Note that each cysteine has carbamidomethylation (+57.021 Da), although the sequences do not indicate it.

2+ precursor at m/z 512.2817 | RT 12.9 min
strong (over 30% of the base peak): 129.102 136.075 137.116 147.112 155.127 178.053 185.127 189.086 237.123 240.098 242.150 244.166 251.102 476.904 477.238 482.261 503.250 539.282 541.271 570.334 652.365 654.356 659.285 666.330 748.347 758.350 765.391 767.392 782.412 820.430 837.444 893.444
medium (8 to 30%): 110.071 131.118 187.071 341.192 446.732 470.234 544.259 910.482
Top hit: IQQIAEGEK(+8.01) (near certain)
Monoisotopic mass: 1022.5488 Da; Precursor error: +0.1 ppm; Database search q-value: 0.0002; Protein: Flotillin-2 (FLOT2, Q14254); Location: 297-305; Species: Homo sapiens
Fragment matches:
m/z 137.12: y1-H2O
m/z 155.13: y1
m/z 242.15: b2
m/z 341.19: y3
m/z 446.73: y8-H2O^2
m/z 470.23: y4
m/z 541.27: y5
m/z 654.36: y6
m/z 765.39: y7-NH3
m/z 782.41: y7
m/z 893.44: y8-NH3

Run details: Organism: Homo sapiens. SILAC (13C6-Arg, D4-Lys); APEX-G3BP1 or empty-vector APEX biotin-tyramide/H2O2 proximity labelling; streptavidin bead pull-down; light and heavy pull-downs mixed; Orbitrap Fusion Lumos LC-MS/MS. Conditions of this sample: strain: PC-3; material: cells; extract: streptavidin pull-down of APEX-biotinylated proteins; silac mix: light empty-vector APEX control and heavy APEX-G3BP1. Proteolysis: trypsin. Acquisition details: instrument Orbitrap Fusion Lumos, fragmentation HCD.